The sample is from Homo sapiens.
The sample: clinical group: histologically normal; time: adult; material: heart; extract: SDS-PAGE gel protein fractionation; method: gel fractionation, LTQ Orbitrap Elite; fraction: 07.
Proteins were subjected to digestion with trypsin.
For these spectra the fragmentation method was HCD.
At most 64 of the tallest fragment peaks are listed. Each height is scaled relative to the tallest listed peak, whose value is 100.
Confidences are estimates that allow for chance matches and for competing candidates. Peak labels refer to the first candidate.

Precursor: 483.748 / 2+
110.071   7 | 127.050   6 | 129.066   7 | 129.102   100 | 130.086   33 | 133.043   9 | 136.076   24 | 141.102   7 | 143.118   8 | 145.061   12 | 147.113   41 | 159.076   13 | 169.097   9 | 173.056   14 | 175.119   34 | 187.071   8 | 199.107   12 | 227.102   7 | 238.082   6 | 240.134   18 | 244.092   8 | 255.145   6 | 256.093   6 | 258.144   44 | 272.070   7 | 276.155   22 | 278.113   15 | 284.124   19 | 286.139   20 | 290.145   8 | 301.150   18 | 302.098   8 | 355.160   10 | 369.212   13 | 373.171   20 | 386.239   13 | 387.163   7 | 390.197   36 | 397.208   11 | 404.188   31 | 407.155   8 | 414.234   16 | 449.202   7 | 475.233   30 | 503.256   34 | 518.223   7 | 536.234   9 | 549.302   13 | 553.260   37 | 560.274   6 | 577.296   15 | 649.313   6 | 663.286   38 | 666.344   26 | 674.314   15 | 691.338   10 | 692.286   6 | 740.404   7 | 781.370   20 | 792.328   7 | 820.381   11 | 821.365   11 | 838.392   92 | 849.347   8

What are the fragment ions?
147.113,y1
276.155,y2
390.197,y3
553.260,y4
666.344,y5
781.370,y6
838.392,y7
301.150,b3
414.234,b4
577.296,b5
691.338,b6
820.381,b7
129.102,y1-H2O
130.086,y1-NH3
258.144,y2-H2O
373.171,y3-NH3
536.234,y4-NH3
649.313,y5-NH3
821.365,y7-NH3
169.097,b2-NH3
284.124,b3-NH3
397.208,b4-NH3
199.107,b4-NH3²⁺
560.274,b5-NH3
674.314,b6-NH3
386.239,a4
549.302,a5
475.233,p-NH3²⁺
145.061,int(GD-CO)
173.056,int(GD)
244.092,int(NE)
278.113,int(YN)
286.139,int(GDI)
407.155,int(YNE)
449.202,int(GDIY)
136.076,imm Y

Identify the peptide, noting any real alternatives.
{"KGDIYNEK": "99%"}

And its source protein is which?
Cadherin-5 (CDH5, P33151), residues 424 to 431.

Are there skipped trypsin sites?
1 altogether: after K1.

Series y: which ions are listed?
y1, y2, y3, y4, y5, y6 and y7.

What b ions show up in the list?
b3, b4, b5, b6 and b7.